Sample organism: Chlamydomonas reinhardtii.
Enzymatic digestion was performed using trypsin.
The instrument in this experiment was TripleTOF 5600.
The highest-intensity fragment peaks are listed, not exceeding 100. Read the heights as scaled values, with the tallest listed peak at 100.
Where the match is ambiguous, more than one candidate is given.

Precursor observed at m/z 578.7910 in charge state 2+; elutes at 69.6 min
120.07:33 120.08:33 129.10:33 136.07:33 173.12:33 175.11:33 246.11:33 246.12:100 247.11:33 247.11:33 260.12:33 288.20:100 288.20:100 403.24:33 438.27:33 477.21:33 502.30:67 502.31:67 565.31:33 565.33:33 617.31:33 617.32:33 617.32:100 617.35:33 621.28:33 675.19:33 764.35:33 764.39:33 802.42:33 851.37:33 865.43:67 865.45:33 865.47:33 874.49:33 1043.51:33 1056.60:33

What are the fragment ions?
288.20 -> y2; 617.32 -> y5; 502.30 -> y4; 865.43 -> y7; 120.08 -> F immonium; 136.07 -> Y immonium; 403.24 -> y3; 764.39 -> y6; 851.37 -> b7-18

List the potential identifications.
QYTFDVDLR
How sure: 0.99
Other possibilities: n/a

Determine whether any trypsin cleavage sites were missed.
There are none.